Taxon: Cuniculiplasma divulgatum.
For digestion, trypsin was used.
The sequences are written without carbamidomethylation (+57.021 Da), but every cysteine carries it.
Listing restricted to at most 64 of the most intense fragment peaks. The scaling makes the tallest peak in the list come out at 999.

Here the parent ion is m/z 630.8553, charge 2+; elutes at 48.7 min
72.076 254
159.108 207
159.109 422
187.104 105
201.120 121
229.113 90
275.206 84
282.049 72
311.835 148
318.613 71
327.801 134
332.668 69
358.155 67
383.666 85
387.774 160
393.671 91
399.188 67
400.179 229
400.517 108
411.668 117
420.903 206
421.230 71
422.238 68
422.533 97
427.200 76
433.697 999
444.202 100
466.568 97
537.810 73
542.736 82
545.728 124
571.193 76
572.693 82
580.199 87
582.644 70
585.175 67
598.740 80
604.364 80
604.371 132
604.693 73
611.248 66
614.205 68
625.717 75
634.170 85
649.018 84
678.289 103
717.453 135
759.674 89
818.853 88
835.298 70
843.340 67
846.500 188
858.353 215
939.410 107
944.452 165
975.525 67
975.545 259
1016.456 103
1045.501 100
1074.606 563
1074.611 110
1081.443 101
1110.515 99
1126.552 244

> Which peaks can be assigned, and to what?
1074.61 y9 | 975.55 y8 | 846.50 y7 | 717.45 y6 | 275.21 y2 | 604.36 y5 | 537.81 y9²⁺

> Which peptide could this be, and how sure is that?
SVVEEISEIKK
P(correct): 99%
Other candidates: none

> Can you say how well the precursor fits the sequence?
Using the theoretical m/z of 630.8559, one obtains an error of -1.0 ppm.

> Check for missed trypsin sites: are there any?
n = 1; after K10.